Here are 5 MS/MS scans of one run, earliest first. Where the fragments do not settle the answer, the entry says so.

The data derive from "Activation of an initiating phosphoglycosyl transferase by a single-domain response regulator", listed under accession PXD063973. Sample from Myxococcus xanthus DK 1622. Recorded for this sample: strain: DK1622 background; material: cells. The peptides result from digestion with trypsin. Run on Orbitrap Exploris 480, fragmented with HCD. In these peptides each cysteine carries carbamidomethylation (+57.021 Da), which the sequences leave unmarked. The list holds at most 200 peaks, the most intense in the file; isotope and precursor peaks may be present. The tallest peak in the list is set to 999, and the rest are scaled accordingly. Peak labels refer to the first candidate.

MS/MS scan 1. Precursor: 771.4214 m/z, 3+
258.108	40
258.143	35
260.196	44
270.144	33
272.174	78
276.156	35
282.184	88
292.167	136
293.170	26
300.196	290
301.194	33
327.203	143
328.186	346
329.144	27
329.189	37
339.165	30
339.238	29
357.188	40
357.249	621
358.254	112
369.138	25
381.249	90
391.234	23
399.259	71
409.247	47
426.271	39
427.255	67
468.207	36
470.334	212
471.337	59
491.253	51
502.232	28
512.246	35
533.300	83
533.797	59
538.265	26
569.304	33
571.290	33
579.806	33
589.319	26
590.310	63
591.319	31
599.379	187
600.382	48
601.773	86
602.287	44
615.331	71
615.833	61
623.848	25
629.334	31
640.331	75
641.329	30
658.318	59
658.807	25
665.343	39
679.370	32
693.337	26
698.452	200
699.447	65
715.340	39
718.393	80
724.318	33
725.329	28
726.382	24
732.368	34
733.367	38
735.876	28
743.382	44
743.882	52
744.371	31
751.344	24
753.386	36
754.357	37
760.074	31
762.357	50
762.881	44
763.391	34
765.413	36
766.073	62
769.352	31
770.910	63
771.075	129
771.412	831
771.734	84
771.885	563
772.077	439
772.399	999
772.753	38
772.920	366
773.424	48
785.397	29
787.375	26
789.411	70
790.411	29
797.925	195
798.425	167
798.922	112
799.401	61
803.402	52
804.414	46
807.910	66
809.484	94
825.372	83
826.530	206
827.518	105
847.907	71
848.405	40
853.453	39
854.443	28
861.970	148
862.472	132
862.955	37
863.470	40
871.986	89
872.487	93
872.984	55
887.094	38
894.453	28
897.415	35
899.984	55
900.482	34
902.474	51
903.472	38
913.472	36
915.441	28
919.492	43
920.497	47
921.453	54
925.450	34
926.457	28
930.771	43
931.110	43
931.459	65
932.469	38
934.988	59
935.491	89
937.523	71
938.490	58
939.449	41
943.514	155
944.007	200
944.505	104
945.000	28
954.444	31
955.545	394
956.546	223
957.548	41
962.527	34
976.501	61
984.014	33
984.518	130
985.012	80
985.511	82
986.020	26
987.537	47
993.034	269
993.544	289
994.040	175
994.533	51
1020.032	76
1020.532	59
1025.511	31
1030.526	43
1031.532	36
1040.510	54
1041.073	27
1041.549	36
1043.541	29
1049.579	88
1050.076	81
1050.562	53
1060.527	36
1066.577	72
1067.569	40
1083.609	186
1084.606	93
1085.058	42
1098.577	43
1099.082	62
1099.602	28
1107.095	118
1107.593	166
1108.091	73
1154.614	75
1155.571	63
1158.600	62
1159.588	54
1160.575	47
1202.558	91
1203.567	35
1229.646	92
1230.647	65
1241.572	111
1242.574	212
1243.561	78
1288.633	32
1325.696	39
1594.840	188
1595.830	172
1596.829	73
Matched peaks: 258.11 int. QE; 260.20 y2; 270.14 int. PAT; 292.17 int. YK; 293.17 int. YK M+1; 300.20 y5^2; 328.19 b3; 329.14 int. AQE; 329.19 b3 M+1; 339.24 y3-H2O; 357.25 y3; 358.25 y3 M+1; 391.23 int. VYK; 399.26 a4; 409.25 b4-H2O; 427.26 b4; 470.33 y4; 471.34 y4 M+1; 491.25 int. N[Deamidated]IVY; 512.25 int. PATGNA; 533.30 y9-H2O^2; 533.80 y9-H2O^2 M+1; 569.30 y10-NH3^2; 571.29 b11-NH3^2; 579.81 b11^2; 590.31 b5; 591.32 b5 M+1; 599.38 y5; 600.38 y5 M+1; 615.33 b12^2; 615.83 b12^2 M+1; 698.45 y6; 743.88 b14^2; 765.41 parent-H2O^3; 789.41 y15-NH3^2; 797.93 y15^2; 798.43 y15^2 M+1; 798.92 y15^2 M+2; 799.40 b15-NH3^2; 807.91 b15^2; 809.48 y7-NH3; 853.45 y16-NH3^2; 861.97 y16^2; 862.47 y16^2 M+1; 934.99 y17-NH3^2; 935.49 y17-NH3^2 M+1; 937.52 y8-H2O; 943.51 y17^2; 955.55 y8; 956.55 y8 M+1; 957.55 y8 M+2; 984.52 y18-NH3^2; 985.01 y18-NH3^2 M+1; 985.51 y18-NH3^2 M+2; 986.02 y18-NH3^2 M+3; 987.54 b9; 993.03 y18^2; 993.54 y18^2 M+1; 994.04 y18^2 M+2; 994.53 y18^2 M+3; 1041.07 y19-NH3^2; 1049.58 y19^2; 1050.08 y19^2 M+1; 1066.58 y9-NH3; 1083.61 y9; 1084.61 y9 M+1; 1098.58 y20-NH3^2; 1099.08 y20-NH3^2 M+1; 1107.10 y20^2; 1107.59 y20^2 M+1; 1108.09 y20^2 M+2; 1158.60 b11; 1229.65 b12; 1230.65 b12 M+1; 1325.70 y12; 1594.84 y15; 1595.83 y15 M+1; 1596.83 y15 M+2
Assignment: VN[Deamidated]IVYKPATGNAQEQVELPLK (confident, 98%)
Chemical formula: C104H170N26O33 | Protein: Type VI secretion system-associated protein (MXAN_4807, Q1D305)

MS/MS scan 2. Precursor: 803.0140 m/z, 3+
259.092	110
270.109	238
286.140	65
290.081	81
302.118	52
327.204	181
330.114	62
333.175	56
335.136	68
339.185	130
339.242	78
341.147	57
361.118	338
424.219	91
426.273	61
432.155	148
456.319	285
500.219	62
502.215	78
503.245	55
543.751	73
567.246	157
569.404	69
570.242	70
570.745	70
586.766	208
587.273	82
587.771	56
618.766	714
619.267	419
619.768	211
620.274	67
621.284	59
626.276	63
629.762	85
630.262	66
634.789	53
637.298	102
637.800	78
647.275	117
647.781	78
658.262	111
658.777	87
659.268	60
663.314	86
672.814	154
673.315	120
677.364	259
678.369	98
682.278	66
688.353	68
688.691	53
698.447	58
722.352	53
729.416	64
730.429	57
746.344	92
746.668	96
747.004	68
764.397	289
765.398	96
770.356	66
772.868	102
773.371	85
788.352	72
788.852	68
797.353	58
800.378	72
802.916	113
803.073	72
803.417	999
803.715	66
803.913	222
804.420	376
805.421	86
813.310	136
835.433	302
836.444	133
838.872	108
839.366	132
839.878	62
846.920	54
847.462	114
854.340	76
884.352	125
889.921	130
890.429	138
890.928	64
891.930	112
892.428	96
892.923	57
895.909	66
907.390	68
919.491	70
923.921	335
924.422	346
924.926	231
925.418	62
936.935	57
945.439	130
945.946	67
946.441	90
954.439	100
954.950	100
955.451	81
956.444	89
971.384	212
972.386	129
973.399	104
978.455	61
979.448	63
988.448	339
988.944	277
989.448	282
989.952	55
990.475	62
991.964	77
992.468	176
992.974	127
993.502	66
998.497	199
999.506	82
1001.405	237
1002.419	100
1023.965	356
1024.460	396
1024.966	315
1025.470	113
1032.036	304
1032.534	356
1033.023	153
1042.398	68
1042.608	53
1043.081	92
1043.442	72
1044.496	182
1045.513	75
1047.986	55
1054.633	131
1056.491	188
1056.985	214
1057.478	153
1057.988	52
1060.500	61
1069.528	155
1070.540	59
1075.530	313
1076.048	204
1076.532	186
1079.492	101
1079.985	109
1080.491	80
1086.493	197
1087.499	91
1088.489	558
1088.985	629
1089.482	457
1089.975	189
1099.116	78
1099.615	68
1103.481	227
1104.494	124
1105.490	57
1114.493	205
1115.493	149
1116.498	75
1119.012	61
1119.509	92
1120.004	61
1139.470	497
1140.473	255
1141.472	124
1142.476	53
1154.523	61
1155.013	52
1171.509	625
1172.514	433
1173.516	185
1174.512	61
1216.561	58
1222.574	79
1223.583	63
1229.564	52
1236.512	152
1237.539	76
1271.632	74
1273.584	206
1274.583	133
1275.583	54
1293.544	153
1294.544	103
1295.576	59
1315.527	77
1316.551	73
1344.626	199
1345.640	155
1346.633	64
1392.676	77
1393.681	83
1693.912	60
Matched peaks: nothing assigned
Assignment: unknown

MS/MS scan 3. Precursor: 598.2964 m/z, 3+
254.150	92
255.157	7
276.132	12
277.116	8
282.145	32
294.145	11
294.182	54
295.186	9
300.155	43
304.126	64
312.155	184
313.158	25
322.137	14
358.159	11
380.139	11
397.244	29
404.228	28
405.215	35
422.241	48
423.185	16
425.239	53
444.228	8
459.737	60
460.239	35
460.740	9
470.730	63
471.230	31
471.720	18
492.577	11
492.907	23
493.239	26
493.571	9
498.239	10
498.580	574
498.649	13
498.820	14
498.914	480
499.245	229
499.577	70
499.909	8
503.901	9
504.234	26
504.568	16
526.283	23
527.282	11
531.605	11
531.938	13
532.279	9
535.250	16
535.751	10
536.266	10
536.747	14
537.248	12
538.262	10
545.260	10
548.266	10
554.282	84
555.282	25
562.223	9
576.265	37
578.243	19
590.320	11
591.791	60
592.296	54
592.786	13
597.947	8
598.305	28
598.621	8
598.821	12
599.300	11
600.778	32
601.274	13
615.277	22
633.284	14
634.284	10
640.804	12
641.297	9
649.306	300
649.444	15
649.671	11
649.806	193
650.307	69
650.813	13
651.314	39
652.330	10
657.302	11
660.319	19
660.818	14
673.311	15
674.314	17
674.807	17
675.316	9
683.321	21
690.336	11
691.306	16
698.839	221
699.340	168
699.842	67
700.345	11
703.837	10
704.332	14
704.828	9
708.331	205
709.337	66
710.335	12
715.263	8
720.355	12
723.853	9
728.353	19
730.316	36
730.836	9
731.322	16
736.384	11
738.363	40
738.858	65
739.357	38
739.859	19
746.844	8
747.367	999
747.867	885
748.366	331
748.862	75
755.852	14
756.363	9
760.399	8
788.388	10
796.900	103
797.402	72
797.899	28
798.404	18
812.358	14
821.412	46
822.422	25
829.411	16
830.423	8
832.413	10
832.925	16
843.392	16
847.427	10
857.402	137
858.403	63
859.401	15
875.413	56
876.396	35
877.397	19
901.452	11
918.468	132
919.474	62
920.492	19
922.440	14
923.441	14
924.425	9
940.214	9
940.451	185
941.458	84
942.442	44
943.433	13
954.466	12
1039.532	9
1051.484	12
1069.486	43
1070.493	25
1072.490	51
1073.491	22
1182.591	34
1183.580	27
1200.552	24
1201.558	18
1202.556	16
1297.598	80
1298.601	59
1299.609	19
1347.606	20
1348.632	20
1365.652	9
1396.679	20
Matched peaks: 276.13 int. QF; 282.15 b3-H2O; 294.18 y2; 295.19 y2 M+1; 300.16 b3; 312.16 int. PVD; 313.16 int. PVD M+1; 404.23 y3-H2O; 405.22 y3-NH3; 422.24 y3; 425.24 int. PVDL; 459.74 y8^2; 460.24 y8^2 M+1; 460.74 y8^2 M+2; 498.58 y13^3; 498.91 y13^3 M+1; 499.25 y13^3 M+2; 499.58 y13^3 M+3; 531.61 y14^3; 531.94 y14^3 M+1; 535.25 y9^2; 535.75 y9^2 M+1; 555.28 y15^3; 576.27 int. PVDLE[Cation:Na]; 591.79 y10^2; 592.30 y10^2 M+1; 649.31 y11^2; 649.81 y11^2 M+1; 650.31 y11^2 M+2; 650.81 y11^2 M+3; 691.31 y6-NH3; 698.84 y12^2; 699.34 y12^2 M+1; 699.84 y12^2 M+2; 700.35 y12^2 M+3; 708.33 y6; 709.34 y6 M+1; 710.34 y6 M+2; 738.36 y13-H2O^2; 738.86 y13-NH3^2; 739.36 y13-NH3^2 M+1; 739.86 y13-NH3^2 M+2; 747.37 y13^2; 747.87 y13^2 M+1; 748.37 y13^2 M+2; 748.86 y13^2 M+3; 788.39 y14-NH3^2; 796.90 y14^2; 797.40 y14^2 M+1; 797.90 y14^2 M+2; 798.40 y14^2 M+3; 821.41 y7; 822.42 y7 M+1; 832.41 y15^2; 857.40 b8-H2O; 858.40 b8-H2O M+1; 859.40 b8-H2O M+2; 875.41 b8; 918.47 y8; 919.47 y8 M+1; 1051.48 y9-H2O; 1069.49 y9; 1070.49 y9 M+1; 1297.60 y11; 1298.60 y11 M+1; 1299.61 y11 M+2; 1396.68 y12
Assignment: EAVPVDLEPLGNDQFK, carrying a sodium ion in place of a proton (+21.982 Da) at an undetermined site (fairly confident, 90%)
Protein: Biotin/lipoic acid binding domain protein (MXAN_1110, Q1DDA3)

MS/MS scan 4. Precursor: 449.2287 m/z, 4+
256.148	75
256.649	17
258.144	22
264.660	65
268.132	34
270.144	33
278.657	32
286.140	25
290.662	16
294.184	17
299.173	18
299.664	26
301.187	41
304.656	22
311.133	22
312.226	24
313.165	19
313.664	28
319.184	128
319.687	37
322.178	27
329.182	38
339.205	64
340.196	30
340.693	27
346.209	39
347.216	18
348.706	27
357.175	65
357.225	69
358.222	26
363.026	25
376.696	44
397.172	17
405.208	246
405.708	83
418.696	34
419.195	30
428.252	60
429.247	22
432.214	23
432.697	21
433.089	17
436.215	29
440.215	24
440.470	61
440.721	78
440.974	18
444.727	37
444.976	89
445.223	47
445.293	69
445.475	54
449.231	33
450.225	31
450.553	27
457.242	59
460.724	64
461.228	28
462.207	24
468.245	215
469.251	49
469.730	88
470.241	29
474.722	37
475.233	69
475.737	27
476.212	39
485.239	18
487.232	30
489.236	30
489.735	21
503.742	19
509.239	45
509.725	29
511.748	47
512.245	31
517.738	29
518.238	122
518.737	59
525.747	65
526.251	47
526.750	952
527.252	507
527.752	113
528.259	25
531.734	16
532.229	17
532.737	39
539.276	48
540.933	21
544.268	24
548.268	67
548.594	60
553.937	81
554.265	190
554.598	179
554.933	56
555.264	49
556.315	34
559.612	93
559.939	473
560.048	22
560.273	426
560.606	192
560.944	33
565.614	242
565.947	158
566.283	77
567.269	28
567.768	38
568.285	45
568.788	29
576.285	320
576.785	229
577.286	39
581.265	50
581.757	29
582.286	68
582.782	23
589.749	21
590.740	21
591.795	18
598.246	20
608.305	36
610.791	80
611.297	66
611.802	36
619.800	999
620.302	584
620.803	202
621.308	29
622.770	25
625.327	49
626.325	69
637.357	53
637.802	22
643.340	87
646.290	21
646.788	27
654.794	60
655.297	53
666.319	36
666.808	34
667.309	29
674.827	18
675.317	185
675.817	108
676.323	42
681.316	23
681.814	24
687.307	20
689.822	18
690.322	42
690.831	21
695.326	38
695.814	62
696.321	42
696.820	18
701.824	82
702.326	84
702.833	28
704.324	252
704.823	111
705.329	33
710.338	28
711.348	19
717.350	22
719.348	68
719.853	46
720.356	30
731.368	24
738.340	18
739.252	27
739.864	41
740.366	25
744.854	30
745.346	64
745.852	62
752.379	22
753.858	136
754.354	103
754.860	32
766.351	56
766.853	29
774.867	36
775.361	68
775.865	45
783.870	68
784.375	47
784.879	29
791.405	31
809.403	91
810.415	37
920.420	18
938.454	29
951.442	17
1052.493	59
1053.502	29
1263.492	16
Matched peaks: 270.14 b5-NH3^2; 278.66 b5^2; 313.17 b6-H2O^2; 313.66 b6-NH3^2; 322.18 b6^2; 339.21 b3-H2O; 428.25 b4; 444.73 parent-H2O^4; 444.98 parent-NH3^4; 445.22 parent-NH3^4 M+1; 445.48 parent-NH3^4 M+2; 449.23 parent^4; 539.28 b5-NH3; 556.32 b5; 598.25 b11^2; 625.33 b6-H2O; 626.33 b6-NH3; 643.34 b6; 695.33 b13-H2O^2; 695.81 b13-NH3^2; 696.32 b13-NH3^2 M+1; 696.82 b13-NH3^2 M+2; 704.32 b13^2; 704.82 b13^2 M+1; 705.33 b13^2 M+2; 744.85 b14-H2O^2; 745.35 b14-NH3^2; 745.85 b14-NH3^2 M+1; 752.38 y7; 753.86 b14^2; 754.35 b14^2 M+1; 754.86 b14^2 M+2; 791.41 y8-H2O; 809.40 y8; 938.45 y9; 1052.49 y10; 1053.50 y10 M+1
Assignment: VKEAQSVNEGDVLVVLG, carrying a calcium ion in place of two protons (+37.947 Da) at an undetermined site (fairly confident, 90%)
Protein: Biotin/lipoic acid binding domain protein (MXAN_5594, Q1D0U0)

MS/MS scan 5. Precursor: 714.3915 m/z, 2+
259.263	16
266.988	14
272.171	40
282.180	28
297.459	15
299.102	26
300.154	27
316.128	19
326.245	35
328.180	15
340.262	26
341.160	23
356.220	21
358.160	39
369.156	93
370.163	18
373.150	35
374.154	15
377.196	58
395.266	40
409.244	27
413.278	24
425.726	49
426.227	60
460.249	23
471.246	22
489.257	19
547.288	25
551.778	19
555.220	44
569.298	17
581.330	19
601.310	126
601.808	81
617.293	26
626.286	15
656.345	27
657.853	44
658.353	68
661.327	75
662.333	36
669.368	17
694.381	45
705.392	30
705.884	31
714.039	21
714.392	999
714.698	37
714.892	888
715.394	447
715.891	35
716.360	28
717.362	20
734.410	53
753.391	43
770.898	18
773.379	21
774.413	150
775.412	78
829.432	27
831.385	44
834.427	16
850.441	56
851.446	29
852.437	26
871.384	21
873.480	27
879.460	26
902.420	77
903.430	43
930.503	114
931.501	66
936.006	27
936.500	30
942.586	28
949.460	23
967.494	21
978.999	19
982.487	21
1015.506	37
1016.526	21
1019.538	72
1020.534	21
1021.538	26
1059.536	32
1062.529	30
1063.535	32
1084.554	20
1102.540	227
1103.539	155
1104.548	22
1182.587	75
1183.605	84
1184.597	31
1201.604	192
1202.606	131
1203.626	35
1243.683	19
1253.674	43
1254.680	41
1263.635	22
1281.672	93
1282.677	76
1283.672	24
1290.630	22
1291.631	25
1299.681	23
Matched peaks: 300.15 int. IAD; 326.25 b3; 395.27 b4-H2O; 409.24 y3; 413.28 b4; 551.78 y10^2; 601.31 y11^2; 601.81 y11^2 M+1; 617.29 y5; 657.85 y12^2; 658.35 y12^2 M+1; 705.39 parent-H2O^2; 705.88 parent-NH3^2; 714.39 parent^2; 714.89 parent^2 M+1; 715.39 parent^2 M+2; 715.89 parent^2 M+3; 716.36 y6; 717.36 y6 M+1; 831.39 y7; 902.42 y8; 903.43 y8 M+1; 1015.51 y9; 1019.54 b10; 1020.53 b10 M+1; 1021.54 b10 M+2; 1102.54 y10; 1103.54 y10 M+1; 1104.55 y10 M+2; 1182.59 b11; 1183.61 y11-H2O; 1201.60 y11; 1202.61 y11 M+1; 1253.67 a12; 1254.68 a12 M+1; 1281.67 b12; 1282.68 b12 M+1; 1283.67 b12 M+2
Assignment: LLVSIADVGEYVK with a sodium ion in place of a proton (+21.982 Da); the site is not settled (fairly confident, 90%)
Protein: exoribonuclease II (MXAN_0024, Q1DGB6)